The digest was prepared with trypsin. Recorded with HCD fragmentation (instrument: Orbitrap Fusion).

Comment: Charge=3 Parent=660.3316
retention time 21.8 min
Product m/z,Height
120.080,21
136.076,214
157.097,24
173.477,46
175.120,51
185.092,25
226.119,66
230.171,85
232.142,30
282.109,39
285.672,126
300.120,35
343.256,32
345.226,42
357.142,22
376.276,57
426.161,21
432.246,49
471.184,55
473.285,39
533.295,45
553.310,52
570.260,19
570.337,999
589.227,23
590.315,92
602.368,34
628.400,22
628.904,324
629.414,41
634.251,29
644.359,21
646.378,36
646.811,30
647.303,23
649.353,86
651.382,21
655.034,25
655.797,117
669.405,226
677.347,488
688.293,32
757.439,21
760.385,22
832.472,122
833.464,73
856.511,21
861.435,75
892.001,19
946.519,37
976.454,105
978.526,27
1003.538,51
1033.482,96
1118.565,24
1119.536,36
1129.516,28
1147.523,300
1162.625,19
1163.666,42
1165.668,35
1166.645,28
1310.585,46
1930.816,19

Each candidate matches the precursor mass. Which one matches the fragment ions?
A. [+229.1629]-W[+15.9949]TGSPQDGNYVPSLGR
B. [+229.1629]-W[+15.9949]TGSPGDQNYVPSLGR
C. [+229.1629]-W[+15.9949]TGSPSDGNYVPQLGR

Chosen: C ([+229.1629]-W[+15.9949]TGSPSDGNYVPQLGR).

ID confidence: fairly high, 90%
Fragment annotation: 136.076 -> imm Y, 157.097 -> int SP-CO, 175.120 -> y1+, 185.092 -> int SP, 226.119 -> int PQ, 230.171 -> intact tag, 232.142 -> y2+, 282.109 -> int PSD-H2O, 285.672 -> y5++, 300.120 -> int PSD, 345.226 -> y3+, 357.142 -> int PSDG, 432.246 -> b1+, 471.184 -> int PSDGN, 473.285 -> y4+, 533.295 -> b2+, 553.310 -> y5-NH3+, 570.337 -> y5+, 590.315 -> b3+, 634.251 -> int PSDGNY, 649.353 -> a4+, 669.405 -> y6+, 677.347 -> b4+, 832.472 -> y7+, 861.435 -> b6+, 946.519 -> y8+, 976.454 -> b7+, 1003.538 -> y9+, 1033.482 -> b8+, 1118.565 -> y10+, 1119.536 -> a9+, 1129.516 -> b9-H2O+, 1147.523 -> b9+, 1310.585 -> b10+